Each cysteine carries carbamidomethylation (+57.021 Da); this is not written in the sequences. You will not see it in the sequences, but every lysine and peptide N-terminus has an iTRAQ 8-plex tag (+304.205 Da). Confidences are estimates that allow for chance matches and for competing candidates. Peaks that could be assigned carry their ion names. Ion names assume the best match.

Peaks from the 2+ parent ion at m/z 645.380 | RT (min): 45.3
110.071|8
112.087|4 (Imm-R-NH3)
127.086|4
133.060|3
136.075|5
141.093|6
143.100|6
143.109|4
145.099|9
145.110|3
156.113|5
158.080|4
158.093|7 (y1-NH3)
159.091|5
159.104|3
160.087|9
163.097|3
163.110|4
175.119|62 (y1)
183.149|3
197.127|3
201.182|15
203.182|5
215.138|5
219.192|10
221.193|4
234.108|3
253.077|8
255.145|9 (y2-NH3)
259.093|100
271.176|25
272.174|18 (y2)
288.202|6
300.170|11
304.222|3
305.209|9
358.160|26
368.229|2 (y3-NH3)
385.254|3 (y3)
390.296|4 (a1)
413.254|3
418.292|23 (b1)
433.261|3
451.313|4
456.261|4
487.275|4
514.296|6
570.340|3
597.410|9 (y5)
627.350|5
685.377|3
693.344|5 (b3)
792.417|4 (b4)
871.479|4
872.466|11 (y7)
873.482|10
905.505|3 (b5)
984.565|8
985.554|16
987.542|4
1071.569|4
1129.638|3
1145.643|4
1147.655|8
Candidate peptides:
1) ICDVILPR: 99%
Bonds covered: 6 of 7; From protein: Pre-mRNA-splicing factor 38 (C7M84_019992, A0A423SD81); Location: 157-164; Taxon: Penaeus vannamei; Neutral mass: 1288.745 Da

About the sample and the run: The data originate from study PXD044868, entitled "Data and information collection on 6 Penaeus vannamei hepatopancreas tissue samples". Organism(s): Penaeus vannamei. Recorded for this sample: material: hepatopancreas; treatment: white spot syndrome virus infection; time: 12 h post infection. The proteins underwent trypsin digestion. These spectra were measured on Q Exactive HF.